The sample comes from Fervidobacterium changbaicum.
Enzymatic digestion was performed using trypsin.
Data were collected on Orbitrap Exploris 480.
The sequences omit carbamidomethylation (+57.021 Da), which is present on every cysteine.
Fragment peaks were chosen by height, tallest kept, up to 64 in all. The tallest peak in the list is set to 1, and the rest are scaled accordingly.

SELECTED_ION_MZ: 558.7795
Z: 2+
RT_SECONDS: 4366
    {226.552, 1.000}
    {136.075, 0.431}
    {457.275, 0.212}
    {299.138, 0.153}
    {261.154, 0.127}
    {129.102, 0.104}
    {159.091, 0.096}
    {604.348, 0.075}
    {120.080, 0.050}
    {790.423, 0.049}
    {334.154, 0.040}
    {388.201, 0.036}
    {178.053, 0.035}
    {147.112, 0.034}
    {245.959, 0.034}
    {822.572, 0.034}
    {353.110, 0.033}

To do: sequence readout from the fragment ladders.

Taking the precursor at m/z 558.7795 with its charge of 2+, we get a neutral mass of 1115.544 Da.

y ladder (C-terminus first), start = water + proton (19.018):
y1 147.112: +128.094 = K
y2 261.154: +114.042 = N
y4 457.275: +196.121 = possibly P + V (order not shown)
y5 604.348: +147.073 = F
y6 790.423: +186.075 = W
Last y ion to MH+: 326.13 = perhaps Y + Y

That gives [326.13 Da]WF[196.121 Da]NK; these steps do not settle the rest.

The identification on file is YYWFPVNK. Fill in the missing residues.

YY accounts for the 326.13 gap (calc. 326.127).
PV accounts for the 196.121 gap (calc. 196.121).
Peptide mass: 1115.544 Da (calculated).

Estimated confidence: 99%
Peak identities: 120.080 is Imm-F, 129.102 is y1-H2O, 136.075 is Imm-Y, 147.112 is y1, 159.091 is Imm-W, 261.154 is y2, 299.138 is a2, 334.154 is int WF, 457.275 is y4, 604.348 is y5, 790.423 is y6